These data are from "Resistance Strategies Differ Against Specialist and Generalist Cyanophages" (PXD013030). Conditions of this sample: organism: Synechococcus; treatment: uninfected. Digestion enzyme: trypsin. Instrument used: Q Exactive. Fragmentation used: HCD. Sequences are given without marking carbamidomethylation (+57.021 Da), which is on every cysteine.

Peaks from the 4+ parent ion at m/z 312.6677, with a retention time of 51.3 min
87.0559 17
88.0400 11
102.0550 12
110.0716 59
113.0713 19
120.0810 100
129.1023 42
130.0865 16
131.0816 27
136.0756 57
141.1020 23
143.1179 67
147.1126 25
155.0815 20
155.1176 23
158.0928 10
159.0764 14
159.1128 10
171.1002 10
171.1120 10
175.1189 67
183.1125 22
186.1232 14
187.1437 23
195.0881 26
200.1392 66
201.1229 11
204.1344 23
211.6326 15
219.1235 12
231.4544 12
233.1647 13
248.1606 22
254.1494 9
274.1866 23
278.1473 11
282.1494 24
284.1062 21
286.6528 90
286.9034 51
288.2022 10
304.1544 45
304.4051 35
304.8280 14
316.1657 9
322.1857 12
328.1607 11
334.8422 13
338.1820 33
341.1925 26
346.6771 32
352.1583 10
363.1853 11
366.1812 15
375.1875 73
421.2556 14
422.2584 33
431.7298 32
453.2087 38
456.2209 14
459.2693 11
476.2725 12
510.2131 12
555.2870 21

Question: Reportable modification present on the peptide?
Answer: Modifications to report: none.

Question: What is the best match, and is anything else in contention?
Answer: NIGTIGHVDHGK (99%)

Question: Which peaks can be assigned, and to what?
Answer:
* 87.0559 = a1+
* 88.0400 = imm(D)
* 110.0716 = imm(H)
* 129.1023 = y1-H2O+
* 130.0865 = y1-NH3+
* 147.1126 = y1+
* 171.1002 = y3++
* 186.1232 = y2-H2O+
* 200.1392 = a2+
* 204.1344 = y2+
* 231.4544 = y6+++
* 278.1473 = y5++
* 338.1820 = b7-H2O++
* 341.1925 = y3+
* 346.6771 = y6++
* 352.1583 = int HVD
* 366.1812 = y7-H2O++
* 375.1875 = y7++
* 431.7298 = y8++
* 456.2209 = y4+
* 555.2870 = y5+